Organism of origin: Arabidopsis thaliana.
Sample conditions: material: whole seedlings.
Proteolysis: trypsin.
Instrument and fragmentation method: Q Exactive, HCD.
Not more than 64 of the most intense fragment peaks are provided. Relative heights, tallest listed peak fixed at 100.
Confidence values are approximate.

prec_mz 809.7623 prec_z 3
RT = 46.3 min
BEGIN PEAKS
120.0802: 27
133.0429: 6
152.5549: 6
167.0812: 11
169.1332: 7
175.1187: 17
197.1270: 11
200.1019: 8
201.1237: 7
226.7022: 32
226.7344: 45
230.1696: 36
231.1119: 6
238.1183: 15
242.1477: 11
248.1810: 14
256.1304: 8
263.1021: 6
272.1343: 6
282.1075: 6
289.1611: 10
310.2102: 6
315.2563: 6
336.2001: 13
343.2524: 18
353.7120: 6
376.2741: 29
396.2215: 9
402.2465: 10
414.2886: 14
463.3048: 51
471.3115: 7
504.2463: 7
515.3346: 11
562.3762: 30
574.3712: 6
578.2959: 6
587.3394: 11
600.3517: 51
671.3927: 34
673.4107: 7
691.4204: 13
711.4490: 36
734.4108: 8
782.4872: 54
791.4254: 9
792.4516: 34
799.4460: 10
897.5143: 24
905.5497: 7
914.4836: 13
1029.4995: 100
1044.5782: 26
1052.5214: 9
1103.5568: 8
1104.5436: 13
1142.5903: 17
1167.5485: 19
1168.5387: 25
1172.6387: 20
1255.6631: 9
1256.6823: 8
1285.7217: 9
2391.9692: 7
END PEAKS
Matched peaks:
ion	m/z
y1	175.1187
y2	289.1611
y3	402.2465
y4	515.3346
y6	711.4490
y7	782.4872
y8	897.5143
y9	1044.5782
y10	1172.6387
y11	1285.7217
b2	414.2886
b3	471.3115
b4	600.3517
b5	671.3927
b6	799.4460
b7	914.4836
b8	1029.4995
b9	1142.5903
b10	1255.6631
y2-NH3	272.1343
internal PV-CO	169.1332
internal PV	197.1270
internal AQ	200.1019
internal LQ	242.1477
internal FD	263.1021
internal PVL	310.2102
internal LQFD	504.2463
imm(F)	120.0802
intact tag	230.1696
b10 13C	1256.6823
Suggested sequence: (+229.16)-ALGEAQDDILQFDAPVLINR
Match probability: 90%
Could also be: none close
Elemental formula: C105[13C]4H176N27[15N]O34 | Observed mass: 2426.265 Da